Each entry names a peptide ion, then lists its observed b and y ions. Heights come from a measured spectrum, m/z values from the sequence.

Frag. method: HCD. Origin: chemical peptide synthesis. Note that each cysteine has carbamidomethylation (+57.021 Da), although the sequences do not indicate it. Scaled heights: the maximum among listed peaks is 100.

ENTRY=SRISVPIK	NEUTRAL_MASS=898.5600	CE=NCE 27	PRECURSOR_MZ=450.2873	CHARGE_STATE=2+
   Ion m/z         RA annotation
   147.113         57         y1
   244.140          2         b2
   260.197          4         y2
   272.166          2       b5^2
   320.692         56       b6^2
   357.250         31         y3
   377.235          1       b7^2
   444.257          4         b4
   456.318          1         y4
   543.325        100         b5
   640.378          4         b6
   656.434          4         y6
   753.462         88         b7

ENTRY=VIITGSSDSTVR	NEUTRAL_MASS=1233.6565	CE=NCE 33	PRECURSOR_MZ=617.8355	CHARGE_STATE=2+
   Ion m/z         RA annotation
   175.119          7         y1
   213.160         79         b2
   274.187          1         y2
   326.244          7         b3
   376.183          1       y7^2
   404.693          1       y8^2
   427.292          4         b4
   455.217          3       y9^2
   462.267         21         y4
   484.313          1         b5
   511.759          3      y10^2
   577.294          6         y5
   664.326         10         y6
   751.358         14         y7
   808.380         61         y8
   909.427        100         y9
  1022.511         74        y10
  1135.595          2        y11

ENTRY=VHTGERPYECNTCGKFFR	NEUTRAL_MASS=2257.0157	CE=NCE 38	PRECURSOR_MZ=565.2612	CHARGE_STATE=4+
   Ion m/z         RA annotation
   175.119         77         y1
   237.135        100         b2
   299.179          7       y4^2
   322.187         37         y2
   407.705         13       y6^2
   469.256         83         y3
   535.257         11       b9^2
   595.266          8       y9^2
   597.351         19         y4
   640.954         11      y15^3
   654.372         90         y5
   674.637         13      y16^3
   720.323          7      y17^3
   789.845          7      y12^2
   814.403         82         y6
   915.451         22         y7
   960.928         11      y15^2
  1011.451         18      y16^2
  1029.493          8         y8

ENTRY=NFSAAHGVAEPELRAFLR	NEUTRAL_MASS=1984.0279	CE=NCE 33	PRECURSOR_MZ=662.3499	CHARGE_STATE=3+
   Ion m/z         RA annotation
   175.119         22         y1
   262.119         16         b2
   349.151          9         b3
   388.250         32       y6^2
   420.188          4         b4
   491.225          2         b5
   501.298         47       y8^2
   506.309          7         y4
   565.819          3       y9^2
   601.338         17      y10^2
   628.284          7         b6
   650.872         17      y11^2
   679.383        100      y12^2
   747.912         79      y13^2
   783.431         46      y14^2
   784.374          5         b8
   818.950         38      y15^2
   855.411          6         b9
   862.466         59      y16^2
   936.000          4      y17^2
  1001.589          7         y8
  1210.549          3        b12

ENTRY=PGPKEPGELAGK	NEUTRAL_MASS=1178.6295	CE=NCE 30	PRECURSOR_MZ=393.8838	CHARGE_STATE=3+
   Ion m/z         RA annotation
   147.113         56         y1
   155.081         58         b2
   204.134         60         y2
   255.140         30       b5^2
   275.171         43         y3
   336.190         55       y7^2
   388.255         28         y4
   396.698         20       b8^2
   453.240         20       b9^2
   509.272         23         b5
   513.285         26      y10^2
   517.298         19         y5
   541.796         31      y11^2
   574.320         46         y6
   671.372        100         y7
   792.389         24         b8
   800.415         25         y8

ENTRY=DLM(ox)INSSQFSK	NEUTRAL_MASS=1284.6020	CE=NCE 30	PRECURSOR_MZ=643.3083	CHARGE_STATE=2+
   Ion m/z         RA annotation
   147.113         21         y1
   229.118         32         b2
   234.145         25         y2
   376.154         79         b3
   381.213         24         y3
   489.238          9         b4
   509.272          7         y4
   529.253         24       y9^2
   585.795          6      y10^2
   596.304         18         y5
   603.281          3         b5
   683.336         35         y6
   797.379        100         y7
   910.463         84         y8
  1057.498         18         y9

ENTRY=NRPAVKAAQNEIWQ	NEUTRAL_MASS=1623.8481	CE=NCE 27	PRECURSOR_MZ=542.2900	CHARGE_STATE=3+
   Ion m/z         RA annotation
   147.076        100         y1
   271.151         13         b2
   333.156         23         y2
   446.240          7         y3
   538.310         15         b5
   590.315         21      b11^2
   629.333          4      y11^2
   646.857         37      b12^2
   737.442          5         b7
   739.897         39      b13^2

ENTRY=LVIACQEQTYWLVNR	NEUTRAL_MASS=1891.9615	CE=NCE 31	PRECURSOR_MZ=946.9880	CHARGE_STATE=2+
   Ion m/z         RA annotation
   175.119         24         y1
   213.160        100         b2
   289.162         60         y2
   326.244         45         b3
   388.230         41         y3
   397.281         11         b4
   501.314         47         y4
   687.394         54         y5
   850.457         57         y6
   890.446          9      y14^2
   951.505         60         y7
  1079.563         52         y8
  1208.606         85         y9
  1336.664         52        y10
  1496.695         54        y11
  1567.732         60        y12

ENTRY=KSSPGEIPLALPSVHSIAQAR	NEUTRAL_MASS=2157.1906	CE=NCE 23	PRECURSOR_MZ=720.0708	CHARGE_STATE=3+
   Ion m/z         RA annotation
   216.134          5         b2
   303.166          9         b3
   391.717         21       y7^2
   441.251          3       y8^2
   445.252          5         y4
   490.774         17      b10^2
   533.294        100      y10^2
   547.316         15      b11^2
   558.336         11         y5
   586.283          3         b6
   589.836         12      y11^2
   645.368         34         y6
   699.367         23         b7
   730.423         37      y14^2
   757.422         29      b15^2
   782.427         35         y7
   786.965         10      y15^2
   800.938         14      b16^2
   857.480          5      b17^2
   909.504          5         b9
   928.523         29      y18^2
   968.527          9         y9
   972.039          5      y19^2
   980.541         33        b10
  1015.555         23      y20^2
  1065.580         51        y10
  1093.625         39        b11

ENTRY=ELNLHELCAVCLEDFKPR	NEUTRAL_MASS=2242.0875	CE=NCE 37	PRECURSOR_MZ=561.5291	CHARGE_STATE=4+
   Ion m/z         RA annotation
   175.119         14         y1
   183.117          9       y4^3
   243.134         10         b2
   272.172         72         y2
   274.171         14       y4^2
   331.685          7       y5^2
   355.511          1       y8^3
   357.177          2         b3
   388.534          1       y9^3
   396.206          9       y6^2
   400.267         26         y3
   452.748         15       y7^2
   532.763         57       y8^2
   547.335         74         y4
   582.298         13       y9^2
   591.952          2      y14^3
   607.320         14         b5
   617.816          8      y10^2
   662.362         68         y5
   697.831          4      y11^2
   736.362          4         b6
   791.405        100         y6
   818.895          2      y13^2
   849.446          3         b7
   904.489         57         y7
  1009.477          2         b8
  1064.519         53         y8
  1080.514          3         b9
  1163.588          8         y9
  1234.625          4        y10
  1507.740          1        y12

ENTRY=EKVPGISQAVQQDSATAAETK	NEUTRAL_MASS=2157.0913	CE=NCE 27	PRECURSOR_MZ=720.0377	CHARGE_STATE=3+
   Ion m/z         RA annotation
   147.113          5         y1
   248.160         29         y2
   258.145         24         b2
   357.213        100         b3
   377.203          9         y3
   420.235          7       b8^2
   448.240         21         y4
   454.266          3         b4
   455.753         35       b9^2
   505.287         13      b10^2
   511.243          6      y10^2
   511.287          2         b5
   519.277         23         y5
   569.317         10      b11^2
   575.273         16      y11^2
   620.325         44         y6
   624.372         27         b6
   624.807          5      y12^2
   633.346          9      b12^2
   690.859          5      b13^2
   691.362         34         y7
   711.404          3         b7
   724.355          2      y14^2
   734.376          5      b14^2
   767.871          5      y15^2
   778.394         59         y8
   824.413          2      y16^2
   839.462         12         b8
   891.455          2      b18^2
   893.421         94         y9
   901.450         86      y18^2
   910.499         48         b9
   950.984          8      y19^2
  1009.568         31        b10
  1021.480         69        y10
  1137.626         10        b11
  1149.538         54        y11
  1248.607         15        y12
  1319.644          7        y13